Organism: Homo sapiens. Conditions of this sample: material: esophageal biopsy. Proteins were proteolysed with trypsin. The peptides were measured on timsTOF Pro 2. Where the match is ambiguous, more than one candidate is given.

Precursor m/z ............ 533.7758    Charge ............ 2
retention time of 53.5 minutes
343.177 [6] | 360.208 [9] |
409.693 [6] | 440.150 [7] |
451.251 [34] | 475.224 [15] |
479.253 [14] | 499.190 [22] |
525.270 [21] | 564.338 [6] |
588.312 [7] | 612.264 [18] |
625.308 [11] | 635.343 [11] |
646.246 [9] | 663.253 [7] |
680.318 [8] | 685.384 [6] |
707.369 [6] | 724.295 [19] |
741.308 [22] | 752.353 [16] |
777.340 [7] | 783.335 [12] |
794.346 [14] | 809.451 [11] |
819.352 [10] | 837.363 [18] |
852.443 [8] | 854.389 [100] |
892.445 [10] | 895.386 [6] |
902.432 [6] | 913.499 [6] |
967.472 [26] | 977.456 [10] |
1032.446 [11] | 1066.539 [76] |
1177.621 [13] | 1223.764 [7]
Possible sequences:
1) VILEIDNAR with an aluminium ion in place of three protons (+23.958 Da) (unlocalised) - probable, 90%
Precursor neutral mass: 1065.537 Da
Identified fragments: 854.389 y7, 451.251 a4, 967.472 y8, 741.308 y6, 525.270 precursor-NH3^2+, 724.295 y6-NH3, 837.363 y7-NH3, 475.224 y4, 479.253 b4, 892.445 b8, 588.312 y5, 707.369 b6, 343.177 y3-NH3